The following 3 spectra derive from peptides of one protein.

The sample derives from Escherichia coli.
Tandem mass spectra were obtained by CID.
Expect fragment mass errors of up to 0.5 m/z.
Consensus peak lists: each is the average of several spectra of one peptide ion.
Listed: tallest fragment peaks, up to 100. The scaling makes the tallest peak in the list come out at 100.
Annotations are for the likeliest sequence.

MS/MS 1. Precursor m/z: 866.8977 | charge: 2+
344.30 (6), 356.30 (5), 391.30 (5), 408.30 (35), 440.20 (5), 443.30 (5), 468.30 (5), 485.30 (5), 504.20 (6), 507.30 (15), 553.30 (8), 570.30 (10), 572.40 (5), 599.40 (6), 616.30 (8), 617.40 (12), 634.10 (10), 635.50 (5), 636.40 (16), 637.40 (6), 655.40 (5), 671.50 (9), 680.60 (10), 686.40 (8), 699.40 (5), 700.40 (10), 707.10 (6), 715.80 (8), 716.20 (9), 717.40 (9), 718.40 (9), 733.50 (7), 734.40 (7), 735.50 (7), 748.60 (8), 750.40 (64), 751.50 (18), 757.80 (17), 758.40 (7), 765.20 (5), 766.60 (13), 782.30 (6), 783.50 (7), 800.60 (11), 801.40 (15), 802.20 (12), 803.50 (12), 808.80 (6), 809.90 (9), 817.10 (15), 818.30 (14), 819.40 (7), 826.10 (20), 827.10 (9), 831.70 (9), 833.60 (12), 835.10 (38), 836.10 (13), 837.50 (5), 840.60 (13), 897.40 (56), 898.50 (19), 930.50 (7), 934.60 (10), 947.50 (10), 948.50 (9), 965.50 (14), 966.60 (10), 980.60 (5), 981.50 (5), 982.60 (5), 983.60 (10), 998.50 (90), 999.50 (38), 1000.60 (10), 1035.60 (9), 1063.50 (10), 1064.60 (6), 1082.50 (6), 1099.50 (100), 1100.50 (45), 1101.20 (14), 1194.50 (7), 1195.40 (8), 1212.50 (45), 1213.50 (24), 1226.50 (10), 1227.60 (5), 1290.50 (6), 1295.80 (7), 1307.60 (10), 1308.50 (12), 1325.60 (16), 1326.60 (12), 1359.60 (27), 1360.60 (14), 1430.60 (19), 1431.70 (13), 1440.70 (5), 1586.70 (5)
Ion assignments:
  408.30 y3
  507.30 y4
  636.40 y5
  750.40 y6
  897.40 y7
  998.50 y8
  1099.50 y9
  1212.50 y10
  1359.60 y11
  680.60 y11²⁺
  1430.60 y12
  715.80 y12²⁺
  766.60 y13²⁺
  809.90 y14²⁺
  1226.50 b11
  1325.60 b12
  1586.70 b14
  1082.50 y9-NH3
  1194.50 y10-H2O
  671.50 y11-H2O²⁺
  356.30 b4-H2O
  504.20 b5-NH3
  616.30 b6-H2O
  617.40 b6-NH3
  717.40 b7-H2O
  965.50 b9-H2O
  1307.60 b12-H2O
  1308.50 b12-NH3
  637.40 y5 isotope
  751.50 y6 isotope
  898.50 y7 isotope
  966.60 b9-H2O isotope
  999.50 y8 isotope
  1100.50 y9 isotope
  1213.50 y10 isotope
  1227.60 b11 isotope
  1326.60 b12 isotope
  1360.60 y11 isotope
  1431.70 y12 isotope
Potential peptides:
  NSTAM[Oxidation]LTTFNEVNM[Oxidation]K 99%

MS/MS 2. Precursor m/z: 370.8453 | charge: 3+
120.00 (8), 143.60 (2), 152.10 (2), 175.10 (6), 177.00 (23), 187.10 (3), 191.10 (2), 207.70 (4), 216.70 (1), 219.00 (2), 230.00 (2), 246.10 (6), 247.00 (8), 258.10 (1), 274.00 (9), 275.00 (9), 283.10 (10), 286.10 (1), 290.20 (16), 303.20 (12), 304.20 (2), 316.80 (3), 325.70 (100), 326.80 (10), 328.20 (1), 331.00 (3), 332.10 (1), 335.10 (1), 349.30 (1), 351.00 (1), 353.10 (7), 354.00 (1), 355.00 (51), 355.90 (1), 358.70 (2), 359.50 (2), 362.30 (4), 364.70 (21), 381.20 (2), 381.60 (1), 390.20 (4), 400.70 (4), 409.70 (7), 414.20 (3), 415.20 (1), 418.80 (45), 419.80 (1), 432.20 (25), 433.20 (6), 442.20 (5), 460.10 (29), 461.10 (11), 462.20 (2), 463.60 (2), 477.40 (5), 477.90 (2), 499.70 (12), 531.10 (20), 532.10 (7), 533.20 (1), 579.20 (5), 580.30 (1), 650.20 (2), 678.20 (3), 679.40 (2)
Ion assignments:
  175.10 y1
  303.20 y2
  432.20 y3
  579.20 y4
  290.20 y4²⁺
  325.70 y5²⁺
  390.20 y6²⁺
  418.80 y7²⁺
  275.00 b2
  414.20 y3-H2O
  409.70 y7-H2O²⁺
  247.00 a2
  460.10 b8-NH3²⁺ or b8-H2O²⁺
  364.70 precursor-H2O³⁺
  120.00 F immonium
  433.20 y3 isotope
  580.30 y4 isotope
Potential peptides:
  Q[Gln->pyro-Glu]YGEAFEKR 99%

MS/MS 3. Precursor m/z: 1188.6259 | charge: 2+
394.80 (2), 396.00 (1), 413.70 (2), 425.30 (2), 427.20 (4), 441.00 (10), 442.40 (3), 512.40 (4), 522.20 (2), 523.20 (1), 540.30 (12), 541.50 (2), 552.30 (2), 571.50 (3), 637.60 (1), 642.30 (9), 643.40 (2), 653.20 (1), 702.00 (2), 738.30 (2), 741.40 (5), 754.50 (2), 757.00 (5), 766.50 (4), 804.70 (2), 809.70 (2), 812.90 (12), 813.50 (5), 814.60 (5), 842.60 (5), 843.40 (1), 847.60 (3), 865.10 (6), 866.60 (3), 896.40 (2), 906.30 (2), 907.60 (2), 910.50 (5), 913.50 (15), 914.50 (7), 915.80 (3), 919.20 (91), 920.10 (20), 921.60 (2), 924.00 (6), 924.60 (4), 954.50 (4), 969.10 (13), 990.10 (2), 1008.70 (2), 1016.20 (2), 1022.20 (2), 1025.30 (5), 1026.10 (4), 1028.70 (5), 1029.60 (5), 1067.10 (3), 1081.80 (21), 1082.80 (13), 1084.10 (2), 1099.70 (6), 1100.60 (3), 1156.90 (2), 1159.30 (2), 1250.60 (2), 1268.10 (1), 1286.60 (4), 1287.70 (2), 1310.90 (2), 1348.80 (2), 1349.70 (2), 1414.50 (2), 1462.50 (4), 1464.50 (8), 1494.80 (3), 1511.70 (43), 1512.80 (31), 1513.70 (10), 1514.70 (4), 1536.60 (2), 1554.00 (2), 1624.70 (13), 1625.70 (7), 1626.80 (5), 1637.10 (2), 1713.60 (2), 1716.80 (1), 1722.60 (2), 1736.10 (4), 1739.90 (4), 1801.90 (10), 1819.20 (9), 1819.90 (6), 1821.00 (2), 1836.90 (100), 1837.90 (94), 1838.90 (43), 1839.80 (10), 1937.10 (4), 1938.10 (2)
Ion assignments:
  642.30 y5
  741.40 y6
  913.50 y8
  1511.70 y14
  1624.70 y15
  812.90 y15²⁺
  1739.90 y16
  1836.90 y17
  919.20 y17²⁺
  1081.80 y20²⁺
  540.30 b5
  1819.90 y17-NH3
  522.20 b5-H2O
  847.60 b8-H2O
  512.40 a5
  643.40 y5 isotope
  914.50 y8 isotope
  1512.80 y14 isotope
  1625.70 y15 isotope
  1821.00 y17-NH3 isotope
  1837.90 y17 isotope
Potential peptides:
  VDILVPDLPESVADATVATWHK 99%

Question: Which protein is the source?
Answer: Dihydrolipoyllysine-residue succinyltransferase component of 2-oxoglutarate dehydrogenase complex (sucB, P0AFG6).

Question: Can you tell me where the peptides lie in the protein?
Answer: VDILVPDLPESVADATVATWHK (4-25), NSTAMLTTFNEVNMK (197-211), QYGEAFEKR (219-227).

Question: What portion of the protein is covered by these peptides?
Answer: The protein has 405 residues and they cover 46 of them (11%).